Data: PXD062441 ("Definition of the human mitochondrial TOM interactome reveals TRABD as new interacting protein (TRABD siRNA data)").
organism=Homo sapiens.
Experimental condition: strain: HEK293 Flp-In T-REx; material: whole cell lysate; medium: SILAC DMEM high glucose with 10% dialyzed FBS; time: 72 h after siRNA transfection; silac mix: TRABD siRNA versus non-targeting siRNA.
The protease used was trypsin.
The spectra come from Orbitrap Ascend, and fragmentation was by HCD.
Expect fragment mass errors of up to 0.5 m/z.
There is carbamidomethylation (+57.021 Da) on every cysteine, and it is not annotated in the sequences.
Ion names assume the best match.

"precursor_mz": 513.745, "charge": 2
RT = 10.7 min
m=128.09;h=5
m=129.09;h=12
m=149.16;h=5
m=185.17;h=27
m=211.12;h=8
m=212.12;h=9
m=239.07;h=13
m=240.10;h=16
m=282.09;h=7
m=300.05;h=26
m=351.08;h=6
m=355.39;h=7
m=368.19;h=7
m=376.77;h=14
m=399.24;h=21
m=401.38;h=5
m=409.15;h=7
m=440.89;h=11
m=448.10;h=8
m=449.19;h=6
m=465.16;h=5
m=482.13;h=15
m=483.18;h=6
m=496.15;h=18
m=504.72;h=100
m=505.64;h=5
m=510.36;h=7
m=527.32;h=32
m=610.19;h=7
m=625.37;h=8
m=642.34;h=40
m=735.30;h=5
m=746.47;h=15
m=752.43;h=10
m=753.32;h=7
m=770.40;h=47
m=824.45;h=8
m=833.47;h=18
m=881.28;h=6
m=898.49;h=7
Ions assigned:
ion	m/z
y1 +R[Label:13C(6)15N(4)]	185.17
y2 +D	300.05
y3 +V	399.24
y4 +Q	527.32
y5 +D	642.34
y6 +Q	770.40
y7 +Q	898.49
y2-H2O	282.09
y4-NH3	510.36
y5-NH3	625.37
y6-H2O	752.43
y6-H2O++	376.77
y7-H2O++	440.89
b2-H2O	239.07
b2-NH3	240.10
b3-NH3	368.19
b4-H2O	482.13
b5-H2O	610.19
b7-H2O	824.45
precursor-H2O++	504.72
Assignment: QQQDQVDR[Label:13C(6)15N(4)]
Probability: 99%
Chemical formula: C33[13C]6H65N11[15N]4O17
Calculated mass: 1025.4766 Da
From protein: Non-POU domain-containing octamer-binding protein (NONO, Q15233)
Order not fixed by the main ion series: none